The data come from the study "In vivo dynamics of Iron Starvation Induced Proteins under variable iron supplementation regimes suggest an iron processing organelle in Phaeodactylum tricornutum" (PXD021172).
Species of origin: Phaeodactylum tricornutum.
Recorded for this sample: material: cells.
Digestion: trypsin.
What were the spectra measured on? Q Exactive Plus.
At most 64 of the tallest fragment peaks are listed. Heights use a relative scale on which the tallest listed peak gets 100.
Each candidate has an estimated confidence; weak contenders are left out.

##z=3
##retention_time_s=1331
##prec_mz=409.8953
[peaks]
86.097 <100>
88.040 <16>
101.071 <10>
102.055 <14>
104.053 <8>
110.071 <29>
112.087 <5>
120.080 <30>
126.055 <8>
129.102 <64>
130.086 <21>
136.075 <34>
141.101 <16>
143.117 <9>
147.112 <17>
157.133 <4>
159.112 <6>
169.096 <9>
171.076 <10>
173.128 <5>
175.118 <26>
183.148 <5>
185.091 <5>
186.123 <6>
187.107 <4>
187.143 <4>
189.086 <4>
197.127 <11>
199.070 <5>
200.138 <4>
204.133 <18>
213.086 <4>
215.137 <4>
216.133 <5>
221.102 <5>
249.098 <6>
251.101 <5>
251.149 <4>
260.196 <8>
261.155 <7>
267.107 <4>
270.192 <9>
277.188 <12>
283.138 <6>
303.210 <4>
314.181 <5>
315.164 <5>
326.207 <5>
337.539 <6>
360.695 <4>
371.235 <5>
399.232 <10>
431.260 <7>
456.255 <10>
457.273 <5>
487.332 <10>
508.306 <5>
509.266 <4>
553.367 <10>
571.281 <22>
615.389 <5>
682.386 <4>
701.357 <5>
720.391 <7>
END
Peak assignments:
y1 +K: 147.112
y2 +L: 260.196
y4 +FT: 508.306
y6 +PD: 720.391
y6 2+: 360.695
b3 +LKE: 371.235
y1-H2O: 129.102
y1-NH3: 130.086
imm L/I: 86.097
imm D: 88.040
imm E: 102.055
imm H: 110.071
imm F: 120.080
Leading candidate: LKEHPDFTLK 0.95
Mods: none; Theoretical neutral mass: 1226.6659 Da; Mass error: -1.5 ppm; Share of listed intensity explained: 44%; Bonds covered: 5 of 9; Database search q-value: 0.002; Neutral mass: 1226.664 Da